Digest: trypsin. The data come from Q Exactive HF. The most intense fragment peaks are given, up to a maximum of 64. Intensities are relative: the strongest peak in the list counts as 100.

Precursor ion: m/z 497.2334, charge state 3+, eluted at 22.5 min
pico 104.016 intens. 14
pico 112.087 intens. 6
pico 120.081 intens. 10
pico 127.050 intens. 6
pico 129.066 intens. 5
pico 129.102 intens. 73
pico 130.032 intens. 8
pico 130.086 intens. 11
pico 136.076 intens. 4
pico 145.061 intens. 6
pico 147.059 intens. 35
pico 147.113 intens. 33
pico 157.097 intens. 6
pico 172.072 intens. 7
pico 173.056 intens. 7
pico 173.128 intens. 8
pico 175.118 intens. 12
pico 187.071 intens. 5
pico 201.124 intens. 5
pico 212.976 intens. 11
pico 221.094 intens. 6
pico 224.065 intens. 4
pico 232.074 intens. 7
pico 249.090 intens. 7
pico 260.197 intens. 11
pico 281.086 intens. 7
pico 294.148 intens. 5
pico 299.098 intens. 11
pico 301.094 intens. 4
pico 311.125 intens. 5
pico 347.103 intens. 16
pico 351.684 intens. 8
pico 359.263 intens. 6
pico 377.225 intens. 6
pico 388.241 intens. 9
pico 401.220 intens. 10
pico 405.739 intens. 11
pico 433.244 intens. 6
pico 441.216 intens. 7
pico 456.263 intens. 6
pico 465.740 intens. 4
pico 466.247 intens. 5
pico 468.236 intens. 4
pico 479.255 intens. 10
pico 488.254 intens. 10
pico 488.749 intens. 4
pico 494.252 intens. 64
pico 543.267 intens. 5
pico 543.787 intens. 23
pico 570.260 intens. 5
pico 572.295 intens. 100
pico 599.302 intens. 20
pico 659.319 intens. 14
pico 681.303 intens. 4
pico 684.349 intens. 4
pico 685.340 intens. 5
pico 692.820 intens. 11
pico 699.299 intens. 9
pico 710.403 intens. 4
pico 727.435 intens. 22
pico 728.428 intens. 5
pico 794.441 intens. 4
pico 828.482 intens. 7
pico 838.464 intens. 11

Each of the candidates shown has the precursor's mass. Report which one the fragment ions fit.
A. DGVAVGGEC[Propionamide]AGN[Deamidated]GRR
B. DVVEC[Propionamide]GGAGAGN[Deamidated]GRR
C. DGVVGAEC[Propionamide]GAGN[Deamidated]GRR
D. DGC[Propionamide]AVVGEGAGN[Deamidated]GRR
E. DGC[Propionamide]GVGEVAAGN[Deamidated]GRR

Candidate E, DGC[Propionamide]GVGEVAAGN[Deamidated]GRR.

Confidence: fairly confident, 95%
Peaks accounted for: imm(R-NH3) (112.087); a2 (145.061); b2 (173.056); y1 (175.118); b3 (347.103); y7²⁺ (351.684); y3 (388.241); y8²⁺ (401.220); y9²⁺ (465.740); y10²⁺ (494.252); y5-NH3 (543.267); y11²⁺ (543.787); y12²⁺ (572.295); y13²⁺ (659.319); y7-NH3 (685.340)